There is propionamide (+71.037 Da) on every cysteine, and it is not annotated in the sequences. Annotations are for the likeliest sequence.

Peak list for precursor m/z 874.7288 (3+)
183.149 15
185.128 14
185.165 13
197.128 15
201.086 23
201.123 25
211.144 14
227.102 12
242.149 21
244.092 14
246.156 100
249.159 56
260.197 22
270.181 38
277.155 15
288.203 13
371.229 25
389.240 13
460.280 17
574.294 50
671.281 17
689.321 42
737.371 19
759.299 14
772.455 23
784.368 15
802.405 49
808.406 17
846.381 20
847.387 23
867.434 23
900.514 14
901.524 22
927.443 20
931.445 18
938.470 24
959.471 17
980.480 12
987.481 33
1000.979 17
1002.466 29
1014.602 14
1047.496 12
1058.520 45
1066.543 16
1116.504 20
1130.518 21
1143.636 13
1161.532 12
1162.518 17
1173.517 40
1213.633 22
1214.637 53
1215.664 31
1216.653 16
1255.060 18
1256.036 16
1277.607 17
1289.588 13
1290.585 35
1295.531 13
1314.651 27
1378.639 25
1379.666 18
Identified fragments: y2 +AR 246.156; y5 +NVD 574.294; y6 +D 689.321; y7 +L 802.405; y9 +NA 987.481; y10 +A 1058.520; y19 2+ 1047.496; y21 2+ +DD[+21.9819] 1173.517; b2 +IY 277.155; a2 249.159
Best match: IYDDDFFQNLDGVANALDNVDAR plus a sodium ion in place of a proton (+21.982 Da), site not determined, 40% or anything else, 60%
Neutral mass: 2621.165 Da

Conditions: The biological source of the sample is Homo sapiens. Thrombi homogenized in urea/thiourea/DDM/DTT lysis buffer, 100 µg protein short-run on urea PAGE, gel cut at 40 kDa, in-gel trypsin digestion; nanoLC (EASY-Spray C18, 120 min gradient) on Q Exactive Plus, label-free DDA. Protease: trypsin. Which fragmentation method? HCD.